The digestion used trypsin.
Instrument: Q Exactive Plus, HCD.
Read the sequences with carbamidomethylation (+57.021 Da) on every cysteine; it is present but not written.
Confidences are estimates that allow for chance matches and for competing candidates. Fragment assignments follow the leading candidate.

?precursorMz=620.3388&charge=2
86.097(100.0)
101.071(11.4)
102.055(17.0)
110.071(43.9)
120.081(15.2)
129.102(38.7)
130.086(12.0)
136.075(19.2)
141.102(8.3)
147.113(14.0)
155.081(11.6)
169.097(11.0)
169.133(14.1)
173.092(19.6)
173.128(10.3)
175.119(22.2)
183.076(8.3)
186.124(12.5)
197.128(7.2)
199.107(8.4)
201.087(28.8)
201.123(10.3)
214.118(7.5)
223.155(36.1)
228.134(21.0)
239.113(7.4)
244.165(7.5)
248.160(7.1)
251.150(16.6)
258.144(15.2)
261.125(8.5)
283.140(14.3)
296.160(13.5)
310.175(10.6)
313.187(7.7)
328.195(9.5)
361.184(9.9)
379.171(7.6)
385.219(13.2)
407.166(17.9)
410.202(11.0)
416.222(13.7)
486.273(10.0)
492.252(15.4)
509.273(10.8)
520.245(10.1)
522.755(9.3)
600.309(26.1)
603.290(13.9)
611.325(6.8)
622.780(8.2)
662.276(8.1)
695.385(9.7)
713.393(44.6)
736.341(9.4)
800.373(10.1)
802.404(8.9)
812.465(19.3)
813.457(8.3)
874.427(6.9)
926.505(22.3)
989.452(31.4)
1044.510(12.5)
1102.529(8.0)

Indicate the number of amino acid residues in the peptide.
A total of 11 residues.

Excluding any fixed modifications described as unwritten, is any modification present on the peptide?
None to report.

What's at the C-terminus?
That is lysine (K).

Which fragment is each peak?
imm(L/I) 86.10
a1+ 102.06
imm(H) 110.07
y1-H2O+ 129.10
y1-NH3+ 130.09
y1+ 147.11
a2+ 173.09
b2-H2O+ 183.08
NV-CO internal 186.12
b2+ 201.09
NV internal 214.12
LN internal 228.13
TH internal 239.11
y2+ 248.16
b3-H2O+ 296.16
y3+ 385.22
b4-H2O+ 410.20
b5-H2O+ 509.27
y5+ 600.31
y6-H2O+ 695.39
y6+ 713.39
y7+ 812.47
y8+ 926.51

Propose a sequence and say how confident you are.
EALNVINTHTK
ID confidence: 99%
Next best: -

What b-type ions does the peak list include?
b2.

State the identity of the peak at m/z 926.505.
The peak at m/z 926.505 is y8+: the last 8 residues (NVINTHTK), charge 1+.

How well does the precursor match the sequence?
The error is +0.9 ppm, given a calculated m/z of 620.3382.